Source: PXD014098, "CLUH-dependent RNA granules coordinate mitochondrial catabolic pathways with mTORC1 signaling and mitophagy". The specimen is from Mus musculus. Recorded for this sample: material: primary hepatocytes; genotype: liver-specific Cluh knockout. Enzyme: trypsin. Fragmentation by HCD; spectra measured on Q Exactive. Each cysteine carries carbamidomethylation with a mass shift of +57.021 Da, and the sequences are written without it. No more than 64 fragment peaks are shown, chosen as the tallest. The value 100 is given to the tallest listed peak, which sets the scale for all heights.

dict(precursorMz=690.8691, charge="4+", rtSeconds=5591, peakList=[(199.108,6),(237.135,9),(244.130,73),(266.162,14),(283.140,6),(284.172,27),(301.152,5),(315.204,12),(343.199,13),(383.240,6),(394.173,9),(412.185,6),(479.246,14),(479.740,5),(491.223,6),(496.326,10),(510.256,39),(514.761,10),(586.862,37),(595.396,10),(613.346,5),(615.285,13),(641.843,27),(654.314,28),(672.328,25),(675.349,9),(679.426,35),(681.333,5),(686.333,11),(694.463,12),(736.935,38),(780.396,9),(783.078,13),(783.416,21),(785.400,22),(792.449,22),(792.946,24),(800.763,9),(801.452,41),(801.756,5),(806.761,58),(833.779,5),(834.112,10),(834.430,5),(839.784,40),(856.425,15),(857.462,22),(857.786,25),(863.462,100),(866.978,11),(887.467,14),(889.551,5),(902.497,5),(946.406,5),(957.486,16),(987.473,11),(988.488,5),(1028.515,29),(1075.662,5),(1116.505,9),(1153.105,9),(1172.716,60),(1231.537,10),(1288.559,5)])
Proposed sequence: TAAVASRGAGDAMEN[Deamidated]GKPGPVQVVLVHK, probability 98%
Mass error: +3.1 ppm
Residues whose order the peaks leave open: T1-A2, S6-D11, G16-K17, G19-Q22, H27-K28
Marked peaks:
863.462,y26+++
244.130,b3
1172.716,y11
806.761,y24+++
801.452,y15++
839.784,y25+++
736.935,y14++
586.862,y11++
679.426,y13++
1028.515,b12
284.172,y2
792.946,y15-NH3++
792.449,y15-H2O++
783.416,y23+++ M+1
957.486,b11
266.162,y2-H2O
479.246,b11++
343.199,b4
783.078,y23+++
694.463,y6
315.204,a4
866.978,y16++
496.326,y4
514.761,b12++
595.396,y5
237.135,internal VH
383.240,y3
301.152,internal N[Deamidated]GK
902.497,y17++
1075.662,y10